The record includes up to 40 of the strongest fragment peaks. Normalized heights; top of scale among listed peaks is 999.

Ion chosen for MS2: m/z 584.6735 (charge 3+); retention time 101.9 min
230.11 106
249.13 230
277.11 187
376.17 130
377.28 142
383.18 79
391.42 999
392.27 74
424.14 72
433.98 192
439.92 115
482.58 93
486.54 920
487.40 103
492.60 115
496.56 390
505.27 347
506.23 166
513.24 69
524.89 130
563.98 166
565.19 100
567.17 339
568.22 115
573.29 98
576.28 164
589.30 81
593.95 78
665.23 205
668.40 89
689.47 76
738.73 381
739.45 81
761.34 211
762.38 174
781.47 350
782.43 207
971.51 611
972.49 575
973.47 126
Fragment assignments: 589.30 y(5), 761.34 y(7) +GD, 971.51 y(9) +PI, 486.54 y(9)++, 665.23 y(10)++ +K(+229.16), 738.73 y(11)++ +F, 492.60 y(11)+++, 277.11 b(2) +LY, 424.14 b(3) +F, 781.47 b(4) +K(+229.16), 391.42 b(4)++, 439.92 b(5)++ +P, 496.56 b(6)++ +I, 524.89 b(7)++ +G, 376.17 y(3)-NH3, 573.29 b(8)-H2O++, 249.13 a(2), 782.43 b(4) isotope
Call: LYFK(+229.16)PIGDPVFAR (confident)
PTMs: a TMT 6/10/11-plex tag on K4
Calculated monoisotopic mass: 1750.9973 Da
Precursor mass error: +0.8 ppm
Intensity explained: 61%
Protein match: Structural maintenance of chromosomes flexible hinge domain-containing protein 1 (SMCHD1, A6NHR9)
Position in protein: 1799-1811

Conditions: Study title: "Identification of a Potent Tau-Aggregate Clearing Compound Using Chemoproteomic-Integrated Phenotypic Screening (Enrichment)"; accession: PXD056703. The sample was obtained from Homo sapiens. Sample details: strain: SH-SY5Y; material: cell lysate; extract: streptavidin enrichment of probe-labelled proteins. The peptides result from digestion with trypsin. The spectra come from Orbitrap Fusion Lumos, and fragmentation was by CID. Expect fragment mass errors of up to 0.5 m/z.